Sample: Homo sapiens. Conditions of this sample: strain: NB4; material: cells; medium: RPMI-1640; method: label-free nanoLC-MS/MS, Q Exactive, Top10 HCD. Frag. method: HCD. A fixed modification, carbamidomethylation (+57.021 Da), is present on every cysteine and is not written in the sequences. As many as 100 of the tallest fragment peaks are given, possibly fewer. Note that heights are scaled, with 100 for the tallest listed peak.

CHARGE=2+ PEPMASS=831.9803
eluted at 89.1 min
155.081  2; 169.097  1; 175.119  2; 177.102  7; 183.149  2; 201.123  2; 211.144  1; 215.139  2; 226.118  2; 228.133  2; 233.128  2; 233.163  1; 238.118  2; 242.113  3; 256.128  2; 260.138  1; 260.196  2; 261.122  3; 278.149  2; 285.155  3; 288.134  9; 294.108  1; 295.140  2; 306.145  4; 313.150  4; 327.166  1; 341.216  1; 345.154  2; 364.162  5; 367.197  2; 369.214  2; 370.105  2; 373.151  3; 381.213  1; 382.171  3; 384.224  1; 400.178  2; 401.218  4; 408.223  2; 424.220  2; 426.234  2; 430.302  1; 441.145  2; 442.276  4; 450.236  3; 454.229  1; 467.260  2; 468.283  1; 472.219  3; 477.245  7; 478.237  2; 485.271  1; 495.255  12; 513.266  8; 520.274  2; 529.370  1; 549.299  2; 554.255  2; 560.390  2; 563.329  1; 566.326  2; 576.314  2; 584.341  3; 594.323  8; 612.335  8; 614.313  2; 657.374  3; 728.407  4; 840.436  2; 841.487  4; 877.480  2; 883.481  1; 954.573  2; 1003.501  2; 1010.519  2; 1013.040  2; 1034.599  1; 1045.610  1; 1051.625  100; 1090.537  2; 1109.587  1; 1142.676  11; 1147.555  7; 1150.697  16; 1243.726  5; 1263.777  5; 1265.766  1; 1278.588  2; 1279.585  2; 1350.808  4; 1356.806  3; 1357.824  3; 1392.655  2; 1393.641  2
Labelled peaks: y1 +R 175.119; y4 +PGI 442.276; y7 +ASQ 728.407; y8 +L 841.487; y9 +I 954.573; y10 +P 1051.625; y11 +V 1150.697; y12 +L 1263.777; y13 +S 1350.808; b3 +SGP 242.113; b4 +A 313.150; b5 +S 400.178; b6 +L 513.266; b7 +V 612.335; y10-NH3 1034.599; b4-H2O 295.140; b5-H2O 382.171; b6-H2O 495.255; b7-H2O 594.323; a4 285.155; a6 485.271; a7 584.341; int(GP) 155.081; int(PA) 169.097; int(PI-CO) 183.149; int(SL) 201.123; int(PI) 211.144; int(QP) 226.118; int(PAS-H2O) 238.118; int(PAS) 256.128; int(PASL) 369.214; int(PASLV) 468.283
Possible peptides:
- SGPASLVPILASQPGIR, probability 99%
Modified residues: none | Theoretical neutral mass: 1661.9465 Da | Explained intensity: 58% | Taxon: Homo sapiens